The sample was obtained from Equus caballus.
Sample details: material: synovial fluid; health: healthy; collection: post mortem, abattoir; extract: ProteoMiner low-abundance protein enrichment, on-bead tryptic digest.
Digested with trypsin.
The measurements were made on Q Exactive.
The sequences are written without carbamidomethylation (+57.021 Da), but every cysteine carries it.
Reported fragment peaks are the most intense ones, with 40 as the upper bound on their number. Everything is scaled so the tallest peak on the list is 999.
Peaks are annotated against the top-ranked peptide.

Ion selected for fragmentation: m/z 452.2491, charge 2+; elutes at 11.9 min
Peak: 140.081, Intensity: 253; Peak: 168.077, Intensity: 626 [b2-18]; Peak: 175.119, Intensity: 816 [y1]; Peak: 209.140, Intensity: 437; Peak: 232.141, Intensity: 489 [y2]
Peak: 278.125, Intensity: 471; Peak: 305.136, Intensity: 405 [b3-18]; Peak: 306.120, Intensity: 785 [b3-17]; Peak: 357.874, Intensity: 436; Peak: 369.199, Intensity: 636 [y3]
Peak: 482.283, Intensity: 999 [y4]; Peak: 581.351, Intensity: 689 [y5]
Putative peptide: QGHVLHGR, probability 99%
Mods: none
Molecular formula: C38H62N16O10
Calculated mass: 902.4835 Da
Mass error: +0.2 ppm
Bond coverage: 5 of 7
Neutral mass: 902.484 Da